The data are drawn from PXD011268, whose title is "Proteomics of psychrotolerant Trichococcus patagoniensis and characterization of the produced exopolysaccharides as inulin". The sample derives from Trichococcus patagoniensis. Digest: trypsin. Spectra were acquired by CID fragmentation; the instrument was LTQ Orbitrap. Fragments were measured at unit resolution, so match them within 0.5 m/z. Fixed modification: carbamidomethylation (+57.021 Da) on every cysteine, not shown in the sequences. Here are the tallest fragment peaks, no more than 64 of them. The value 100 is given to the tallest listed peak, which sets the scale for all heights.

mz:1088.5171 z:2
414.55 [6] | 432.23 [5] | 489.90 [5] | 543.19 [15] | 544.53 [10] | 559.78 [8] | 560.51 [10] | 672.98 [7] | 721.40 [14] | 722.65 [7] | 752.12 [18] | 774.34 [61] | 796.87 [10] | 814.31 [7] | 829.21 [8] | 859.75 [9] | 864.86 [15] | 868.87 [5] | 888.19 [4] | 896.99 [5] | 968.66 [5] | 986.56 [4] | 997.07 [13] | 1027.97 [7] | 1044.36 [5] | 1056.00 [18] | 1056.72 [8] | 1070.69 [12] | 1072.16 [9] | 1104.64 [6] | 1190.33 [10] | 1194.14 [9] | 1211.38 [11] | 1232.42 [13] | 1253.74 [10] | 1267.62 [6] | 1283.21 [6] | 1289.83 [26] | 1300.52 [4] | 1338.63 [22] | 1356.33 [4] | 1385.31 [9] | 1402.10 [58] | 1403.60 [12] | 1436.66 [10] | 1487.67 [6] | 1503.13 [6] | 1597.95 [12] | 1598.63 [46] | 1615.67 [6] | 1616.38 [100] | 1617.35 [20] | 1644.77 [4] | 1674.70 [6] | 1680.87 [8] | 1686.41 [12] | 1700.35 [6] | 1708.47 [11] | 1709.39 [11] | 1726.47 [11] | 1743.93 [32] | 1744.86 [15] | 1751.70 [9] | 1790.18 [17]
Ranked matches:
  M[Oxidation]DVQSYM[Oxidation]STDLVTIQPSTK (90%)
PTMs: oxidation on M1 and oxidation on M7
Chemical formula: C91H150N22O35S2
Intensity explained: 43%
Bond coverage: 7 of 18
Protein match: Acetoin utilization protein AcuB (C8U37_106104, A0A2T5IMC1)
Organism: Trichococcus patagoniensis
Precursor neutral mass: 2175.020 Da
Order not fixed by the main ion series: M1-Q4, S5-Y6, M7-D10, L11-V12, P16-K19
Peak labels:
y4: 432.23
b4: 489.90
y5-NH3: 543.19
y6: 672.98
y7: 774.34
y9: 986.56
b10: 1190.33
b12-NH3: 1385.31
b12: 1402.10
y13: 1436.66
b14-H2O: 1598.63
b14: 1616.38
b14 isotope: 1617.35
y15: 1686.41
b15-H2O: 1726.47